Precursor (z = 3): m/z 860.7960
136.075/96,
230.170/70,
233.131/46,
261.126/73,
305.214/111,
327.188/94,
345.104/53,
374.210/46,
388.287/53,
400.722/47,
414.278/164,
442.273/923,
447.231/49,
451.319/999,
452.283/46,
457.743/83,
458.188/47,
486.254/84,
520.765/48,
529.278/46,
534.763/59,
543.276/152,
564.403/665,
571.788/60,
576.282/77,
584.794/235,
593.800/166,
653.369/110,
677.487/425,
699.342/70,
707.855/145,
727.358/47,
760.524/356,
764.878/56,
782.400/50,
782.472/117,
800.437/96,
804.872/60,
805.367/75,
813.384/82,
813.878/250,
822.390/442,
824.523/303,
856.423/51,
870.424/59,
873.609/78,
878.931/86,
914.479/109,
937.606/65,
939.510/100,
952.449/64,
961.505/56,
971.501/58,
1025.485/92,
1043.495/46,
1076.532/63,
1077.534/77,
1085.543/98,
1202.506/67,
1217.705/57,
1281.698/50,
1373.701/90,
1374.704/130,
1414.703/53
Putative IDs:
1) [TMTpro]-HPNFNGNTLDNDIM[Oxidation]LIK[TMTpro] 99%
Modifications: a TMTpro tag on the N-terminus, oxidation on M14 and a TMTpro tag on K17
Theoretical neutral mass: 2579.3663 Da
Precursor error: -0.1 ppm
Explained intensity: 81%
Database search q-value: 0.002
Protein match: Trypsin (P00761)
Taxon: Sus scrofa
Observed mass: 2579.366 Da
Order taken from the database: P2-N3
Matched peaks: y1 (451.319), b1 (442.273), y2 (564.403), b12^2 (822.390), y3 (677.487), y4-CH4SO (760.524), y4 (824.523), b12-NH3^2 (813.878), b8-H2O^2 (584.794), b8^2 (593.800), a1 (414.278), b7^2 (543.276), b10^2 (707.855), whole tag (305.214), b3 (653.369), b5 (914.479), b7 (1085.543), b4 (800.437), b3^2 (327.188), b13^2 (878.931), b6^2 (486.254), b5^2 (457.743), b12-H2O^2 (813.384), y5-CH4SO (873.609), IM[Oxidation] internal (261.126), b10-NH3^2 (699.342), y5 (937.606), b14^2 (952.449), b13-NH3^2 (870.424), b7-NH3^2 (534.763), b6 (971.501), y8-CH4SO (1217.705), b11^2 (764.878), b10 (1414.703), DND internal (345.104), y8 (1281.698), LDND internal (458.188), b4^2 (400.722), IM[Oxidation]-CO internal (233.131), IM[Oxidation]L internal (374.210)

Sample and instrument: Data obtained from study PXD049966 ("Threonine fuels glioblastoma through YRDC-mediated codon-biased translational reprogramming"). Sample source (organism): Homo sapiens. Conditions of this sample: strain: GSC456; material: glioblastoma stem cells; health: glioblastoma; fraction: 04. The proteins had been digested by trypsin. Fragmentation: HCD; instrument: Orbitrap Fusion Lumos.